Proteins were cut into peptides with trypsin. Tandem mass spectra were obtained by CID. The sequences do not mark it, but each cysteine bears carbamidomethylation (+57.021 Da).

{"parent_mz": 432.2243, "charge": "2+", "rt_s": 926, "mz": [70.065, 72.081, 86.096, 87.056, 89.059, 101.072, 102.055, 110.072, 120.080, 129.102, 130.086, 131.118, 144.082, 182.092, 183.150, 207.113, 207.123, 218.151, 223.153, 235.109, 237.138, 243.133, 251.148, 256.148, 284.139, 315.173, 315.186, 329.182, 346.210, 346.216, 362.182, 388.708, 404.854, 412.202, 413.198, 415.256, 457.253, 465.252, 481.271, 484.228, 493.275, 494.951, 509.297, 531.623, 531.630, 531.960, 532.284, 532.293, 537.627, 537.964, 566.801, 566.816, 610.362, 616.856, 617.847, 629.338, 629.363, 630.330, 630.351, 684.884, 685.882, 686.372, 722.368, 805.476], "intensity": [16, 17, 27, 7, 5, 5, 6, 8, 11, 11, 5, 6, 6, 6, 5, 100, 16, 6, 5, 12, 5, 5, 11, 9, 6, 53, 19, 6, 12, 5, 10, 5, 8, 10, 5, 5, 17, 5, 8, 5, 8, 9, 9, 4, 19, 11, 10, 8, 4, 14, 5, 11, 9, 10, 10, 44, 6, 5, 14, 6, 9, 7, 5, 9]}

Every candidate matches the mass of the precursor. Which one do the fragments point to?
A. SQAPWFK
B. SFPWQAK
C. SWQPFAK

B, SFPWQAK.

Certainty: 0.98
Ions assigned: 218.15 y2; 346.21 y3; 532.28 y4; 629.34 y5; 315.17 y5^2; 388.71 y6^2; 235.11 b2; 129.10 y1-H2O; 130.09 y1-NH3; 329.18 y3-NH3; 207.11 a2; 70.07 Imm-P; 101.07 Imm-Q; 120.08 Imm-F